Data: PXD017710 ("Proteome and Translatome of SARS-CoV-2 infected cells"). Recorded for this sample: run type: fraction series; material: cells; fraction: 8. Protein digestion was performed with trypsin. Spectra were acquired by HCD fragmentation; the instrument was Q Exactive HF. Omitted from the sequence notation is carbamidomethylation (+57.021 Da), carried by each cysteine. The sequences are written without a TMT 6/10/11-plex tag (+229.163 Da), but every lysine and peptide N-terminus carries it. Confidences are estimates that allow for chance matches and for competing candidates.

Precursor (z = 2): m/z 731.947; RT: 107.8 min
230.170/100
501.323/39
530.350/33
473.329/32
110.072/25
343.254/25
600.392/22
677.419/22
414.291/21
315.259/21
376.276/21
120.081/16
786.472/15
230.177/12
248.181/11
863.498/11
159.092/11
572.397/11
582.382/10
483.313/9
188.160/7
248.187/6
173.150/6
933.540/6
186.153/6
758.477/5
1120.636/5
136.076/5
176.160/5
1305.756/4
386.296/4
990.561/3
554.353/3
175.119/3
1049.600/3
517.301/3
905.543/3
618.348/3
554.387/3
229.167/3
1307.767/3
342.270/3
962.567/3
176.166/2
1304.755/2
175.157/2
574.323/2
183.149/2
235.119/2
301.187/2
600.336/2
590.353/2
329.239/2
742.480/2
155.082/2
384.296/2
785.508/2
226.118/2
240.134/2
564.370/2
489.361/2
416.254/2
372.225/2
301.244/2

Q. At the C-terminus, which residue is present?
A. Lysine, written K.

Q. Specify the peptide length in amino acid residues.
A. Peptide length = 9 residues.

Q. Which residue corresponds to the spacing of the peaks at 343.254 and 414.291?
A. Peak-to-peak difference 71.037; matches alanine (A), residue mass 71.037.

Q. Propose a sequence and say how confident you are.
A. IASVWFGPK
Chance of being right: 99%
Other possibilities: n/a

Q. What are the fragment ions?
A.
immonium F 120.081
internal-GP 155.082
immonium W 159.092
cleaved tag 230.170
a1 315.259
b1 343.254
y1 376.276
a2 386.296
b2 414.291
y2 473.329
b3-H2O 483.313
b3 501.323
y3 530.350
a4 572.397
b4-H2O 582.382
b4 600.392
y4 677.419
a5 758.477
b5 786.472
y5 863.498
a6 905.543
b6 933.540
y6 962.567
b7 990.561
y7 1049.600
y8 1120.636